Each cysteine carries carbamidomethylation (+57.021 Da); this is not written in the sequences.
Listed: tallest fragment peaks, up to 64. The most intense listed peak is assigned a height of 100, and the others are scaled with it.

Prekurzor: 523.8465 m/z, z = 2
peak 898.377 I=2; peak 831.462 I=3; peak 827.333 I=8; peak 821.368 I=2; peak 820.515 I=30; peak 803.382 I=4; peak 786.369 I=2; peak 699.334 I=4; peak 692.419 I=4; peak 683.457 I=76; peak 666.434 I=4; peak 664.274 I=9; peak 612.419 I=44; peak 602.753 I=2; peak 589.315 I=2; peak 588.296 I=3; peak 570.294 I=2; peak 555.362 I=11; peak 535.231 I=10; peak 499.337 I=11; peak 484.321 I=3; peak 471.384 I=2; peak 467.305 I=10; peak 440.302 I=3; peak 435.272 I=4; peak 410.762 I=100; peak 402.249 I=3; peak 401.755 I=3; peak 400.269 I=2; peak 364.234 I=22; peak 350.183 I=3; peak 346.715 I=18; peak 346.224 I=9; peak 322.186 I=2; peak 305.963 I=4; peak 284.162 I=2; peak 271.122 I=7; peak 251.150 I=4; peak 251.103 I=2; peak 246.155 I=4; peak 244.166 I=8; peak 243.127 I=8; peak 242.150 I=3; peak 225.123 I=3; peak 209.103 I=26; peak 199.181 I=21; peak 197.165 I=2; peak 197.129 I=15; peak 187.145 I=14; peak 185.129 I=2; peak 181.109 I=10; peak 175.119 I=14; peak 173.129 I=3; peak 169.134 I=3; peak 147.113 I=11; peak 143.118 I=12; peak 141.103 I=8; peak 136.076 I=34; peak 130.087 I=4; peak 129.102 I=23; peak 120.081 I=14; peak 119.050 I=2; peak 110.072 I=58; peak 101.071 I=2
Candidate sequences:
#1 LIHALVRPK (0.99)
PTMs: none; Precursor mass error: +2.3 ppm; Share of listed intensity explained: 65%; Bonds covered: 8 of 8; Source protein: Ribonuclease J (rnj, Q18BF6); Protein positions: 379-387; Precursor neutral mass: 1045.678 Da; Residues the ladder does not order: none
Annotation:
imm(H): 110.072
y1-H2O: 129.102
y1-NH3: 130.087
y1: 147.113
internal-HA-CO: 181.109
internal-AL: 185.129
a2: 199.181
internal-HA: 209.103
y2: 244.166
internal-IH: 251.150
internal-IHA: 322.186
b3-H2O: 346.224
b3: 364.234
y3: 400.269
y7-NH3++: 402.249
y7++: 410.762
b4: 435.272
y8++: 467.305
y4: 499.337
y5: 612.419
y6-NH3: 666.434
y6: 683.457
y7: 820.515

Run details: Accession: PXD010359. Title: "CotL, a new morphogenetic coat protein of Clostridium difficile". The biological material was derived from Clostridioides difficile 630. Spore protein pellets in 8 M urea/100 mM NH4HCO3, sonicated, reduced (TCEP), alkylated (iodoacetamide), digested with Lys-C then trypsin, C18 desalted; nLC-1000 coupled to Q Exactive HF, DDA. Recorded for this sample: strain: 630; material: spores; extract: total spore proteins, urea 8 M. Enzymatic digestion was performed using trypsin. The measurements used Q Exactive HF as the mass spectrometer and HCD for fragmentation.